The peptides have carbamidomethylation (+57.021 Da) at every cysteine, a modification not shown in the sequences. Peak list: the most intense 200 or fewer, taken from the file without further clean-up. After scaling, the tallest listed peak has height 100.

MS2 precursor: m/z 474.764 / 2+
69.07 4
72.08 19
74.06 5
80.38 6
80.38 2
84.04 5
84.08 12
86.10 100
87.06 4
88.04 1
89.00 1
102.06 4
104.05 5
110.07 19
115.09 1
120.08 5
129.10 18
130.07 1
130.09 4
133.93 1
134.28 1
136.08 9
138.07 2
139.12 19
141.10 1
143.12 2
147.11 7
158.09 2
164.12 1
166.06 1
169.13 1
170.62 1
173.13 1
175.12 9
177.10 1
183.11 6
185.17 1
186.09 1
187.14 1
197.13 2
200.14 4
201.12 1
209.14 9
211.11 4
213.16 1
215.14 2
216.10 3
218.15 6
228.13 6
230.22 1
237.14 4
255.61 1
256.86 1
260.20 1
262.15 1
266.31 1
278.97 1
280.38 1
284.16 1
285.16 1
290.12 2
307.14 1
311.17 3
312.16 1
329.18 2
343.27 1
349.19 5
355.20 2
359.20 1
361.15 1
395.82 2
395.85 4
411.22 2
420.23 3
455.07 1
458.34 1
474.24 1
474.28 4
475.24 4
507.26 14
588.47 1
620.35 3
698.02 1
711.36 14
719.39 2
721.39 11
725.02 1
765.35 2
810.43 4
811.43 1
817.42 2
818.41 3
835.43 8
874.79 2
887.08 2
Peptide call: INTLSAMAK
Conf.: secure
Chemical formula: C40H73N11O13S
Monoisotopic mass: 947.5110 Da
Explained intensity: 55%
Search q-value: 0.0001
Taxon: Schistosoma mansoni
Measured neutral mass: 947.513 Da
Order not fixed by the main ion series: none
Peak assignments: imm(T) (74.06); imm(K-NH3) (84.08); imm(L/I) (86.10); imm(N) (87.06); imm(M) (104.05); y1-H2O (129.10); y1-NH3 (130.09); y1 (147.11); int(TL-CO) (187.14); int(TL-H2O) (197.13); a2 (200.14); y2-NH3 (201.12); b2-NH3 (211.11); int(TL) (215.14); int(NT) (216.10); y2 (218.15); b2 (228.13); int(SAM) (290.12); b3-H2O (311.17); b3-NH3 (312.16); b3 (329.18); y3 (349.19); int(SAMA) (361.15); y4 (420.23); y5 (507.26); y6 (620.35); y7 (721.39); y8-H2O (817.42); y8-NH3 (818.41); y8 (835.43)

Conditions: Biological source: Schistosoma mansoni. Experimental condition: material: esophageal fragment; time: adult, 45 days after mouse infection. Protein cleavage by trypsin.